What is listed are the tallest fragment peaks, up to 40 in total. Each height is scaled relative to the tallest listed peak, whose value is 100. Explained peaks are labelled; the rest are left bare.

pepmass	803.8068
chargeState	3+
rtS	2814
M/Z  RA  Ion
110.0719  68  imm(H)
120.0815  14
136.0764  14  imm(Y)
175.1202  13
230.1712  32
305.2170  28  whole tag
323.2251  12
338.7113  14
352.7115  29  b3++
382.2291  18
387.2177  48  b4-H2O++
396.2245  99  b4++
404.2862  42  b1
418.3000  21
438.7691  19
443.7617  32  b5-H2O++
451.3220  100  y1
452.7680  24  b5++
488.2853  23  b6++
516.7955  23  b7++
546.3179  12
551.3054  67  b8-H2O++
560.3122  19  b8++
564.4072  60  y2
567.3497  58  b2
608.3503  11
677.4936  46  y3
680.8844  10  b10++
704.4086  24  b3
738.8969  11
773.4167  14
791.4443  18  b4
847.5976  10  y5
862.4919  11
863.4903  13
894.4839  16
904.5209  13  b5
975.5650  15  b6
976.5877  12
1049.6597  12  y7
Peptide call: (+304.21)-VYHSLAGSLQDSGILLK(+304.21)
How sure: 0.99
Next best: n/a
Monoisotopic mass: 2408.3924 Da
Bond coverage: 13 of 16
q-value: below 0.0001
Organism: Mus musculus
Measured neutral mass: 2408.399 Da

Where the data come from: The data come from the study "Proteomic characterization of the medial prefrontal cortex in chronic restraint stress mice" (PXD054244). Sample source (organism): Mus musculus. The sample was digested using trypsin. The mass spectrometer was Orbitrap Fusion Lumos.